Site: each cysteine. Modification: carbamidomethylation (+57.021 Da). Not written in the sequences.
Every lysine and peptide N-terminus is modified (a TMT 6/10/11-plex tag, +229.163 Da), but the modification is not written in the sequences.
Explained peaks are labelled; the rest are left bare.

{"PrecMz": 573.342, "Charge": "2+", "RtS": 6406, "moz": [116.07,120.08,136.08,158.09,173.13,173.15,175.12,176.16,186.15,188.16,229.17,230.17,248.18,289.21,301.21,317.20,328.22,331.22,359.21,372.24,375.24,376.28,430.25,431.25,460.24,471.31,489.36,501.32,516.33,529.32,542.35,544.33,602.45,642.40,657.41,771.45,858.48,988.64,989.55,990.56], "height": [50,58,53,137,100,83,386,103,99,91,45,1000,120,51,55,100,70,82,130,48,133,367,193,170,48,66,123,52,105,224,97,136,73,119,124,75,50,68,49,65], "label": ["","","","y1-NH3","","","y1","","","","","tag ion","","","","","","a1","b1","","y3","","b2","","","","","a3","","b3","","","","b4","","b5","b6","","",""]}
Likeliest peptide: EAVLESLR - 95%
PTMs: only the fixed ones; Matched intensity: 50%; Bonds covered: 7 of 7; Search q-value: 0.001; Measured neutral mass: 1144.669 Da; Residues the ladder does not order: none

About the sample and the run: In terms of species, the sample is from Emiliania huxleyi. Protein cleavage by trypsin. How were the spectra acquired? On Q Exactive HF, using HCD.